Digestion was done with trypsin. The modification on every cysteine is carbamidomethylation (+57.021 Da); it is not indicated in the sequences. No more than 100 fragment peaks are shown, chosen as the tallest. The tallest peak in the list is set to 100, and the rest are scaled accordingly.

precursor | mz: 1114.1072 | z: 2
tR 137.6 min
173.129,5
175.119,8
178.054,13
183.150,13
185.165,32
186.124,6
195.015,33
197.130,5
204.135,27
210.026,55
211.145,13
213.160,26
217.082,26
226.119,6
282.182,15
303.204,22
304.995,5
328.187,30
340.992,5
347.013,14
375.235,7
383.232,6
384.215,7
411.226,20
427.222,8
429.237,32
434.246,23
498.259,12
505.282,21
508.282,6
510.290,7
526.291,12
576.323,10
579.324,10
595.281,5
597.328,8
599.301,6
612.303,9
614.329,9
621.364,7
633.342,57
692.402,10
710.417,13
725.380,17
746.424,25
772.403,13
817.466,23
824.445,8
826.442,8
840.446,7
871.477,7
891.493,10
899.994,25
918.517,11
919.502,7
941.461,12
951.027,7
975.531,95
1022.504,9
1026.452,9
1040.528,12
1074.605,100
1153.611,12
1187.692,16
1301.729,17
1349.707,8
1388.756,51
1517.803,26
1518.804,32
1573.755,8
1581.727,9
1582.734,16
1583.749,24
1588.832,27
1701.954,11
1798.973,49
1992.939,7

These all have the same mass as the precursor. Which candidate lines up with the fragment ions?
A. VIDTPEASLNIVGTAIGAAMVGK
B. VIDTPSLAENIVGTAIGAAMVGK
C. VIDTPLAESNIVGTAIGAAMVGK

C, i.e. VIDTPLAESNIVGTAIGAAMVGK.

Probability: 99%
Ion assignments:
ion	m/z
internal PL-CO	183.150
a2	185.165
y2-H2O	186.124
y2	204.135
internal PL	211.145
b2	213.160
internal DT	217.082
internal PLA	282.182
y3	303.204
b3	328.187
internal TPLA	383.232
b4-H2O	411.226
internal IDTP	427.222
b4	429.237
y4	434.246
internal PLAES	498.259
y5	505.282
b5-H2O	508.282
b5	526.291
y6	576.323
internal PLAESN	612.303
b6-H2O	621.364
y7	633.342
b7-H2O	692.402
b7	710.417
y8	746.424
y9	817.466
y19-NH3++	891.493
y19++	899.994
y10	918.517
y11	975.531
b10-H2O	1022.504
b10	1040.528
y12	1074.605
b11	1153.611
y13	1187.692
y14	1301.729
y15	1388.756
y16	1517.803
y16 isotope	1518.804
y17	1588.832
y19	1798.973